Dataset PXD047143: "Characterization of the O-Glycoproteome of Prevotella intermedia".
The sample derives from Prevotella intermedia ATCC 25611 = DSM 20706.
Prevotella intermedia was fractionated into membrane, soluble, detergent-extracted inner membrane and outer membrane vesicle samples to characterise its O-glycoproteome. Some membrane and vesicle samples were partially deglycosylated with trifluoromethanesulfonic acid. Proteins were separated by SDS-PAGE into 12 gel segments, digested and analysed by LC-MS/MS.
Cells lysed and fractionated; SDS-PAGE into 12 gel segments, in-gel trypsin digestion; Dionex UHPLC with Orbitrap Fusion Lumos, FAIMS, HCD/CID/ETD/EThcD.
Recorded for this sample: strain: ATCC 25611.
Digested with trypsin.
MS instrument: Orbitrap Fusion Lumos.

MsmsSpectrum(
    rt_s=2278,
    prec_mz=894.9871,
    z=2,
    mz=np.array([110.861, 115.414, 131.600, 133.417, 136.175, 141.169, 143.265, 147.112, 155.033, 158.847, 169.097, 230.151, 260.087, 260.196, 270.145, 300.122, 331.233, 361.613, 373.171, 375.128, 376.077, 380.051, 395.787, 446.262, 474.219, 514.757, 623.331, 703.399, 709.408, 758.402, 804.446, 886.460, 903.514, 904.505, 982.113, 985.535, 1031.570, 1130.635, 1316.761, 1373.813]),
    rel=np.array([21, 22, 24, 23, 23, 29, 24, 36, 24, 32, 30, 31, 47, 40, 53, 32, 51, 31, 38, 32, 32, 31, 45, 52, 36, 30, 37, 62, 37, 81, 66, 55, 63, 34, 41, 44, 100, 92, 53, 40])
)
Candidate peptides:
1. SGDITK[+57.0215]VQVTSAVDALK (90%)
PTMs: carbamidomethylation on K6
Formula: C76H133N21O28
Calculated monoisotopic mass: 1787.9629 Da
Error: -1.8 ppm
Intensity explained: 52%
Bond coverage: 12 of 16
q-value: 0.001
Observed mass: 1787.960 Da
Order taken from the database: S1-D3, S11-V13
Fragment assignments: y1 147.11 | b3 260.09 | y2 260.20 | y3 331.23 | b4 373.17 | y4 446.26 | b5 474.22 | y7 703.40 | b7 758.40 | y8 804.45 | b8 886.46 | y9 903.51 | b9 985.54 | y10 1031.57 | y11 1130.64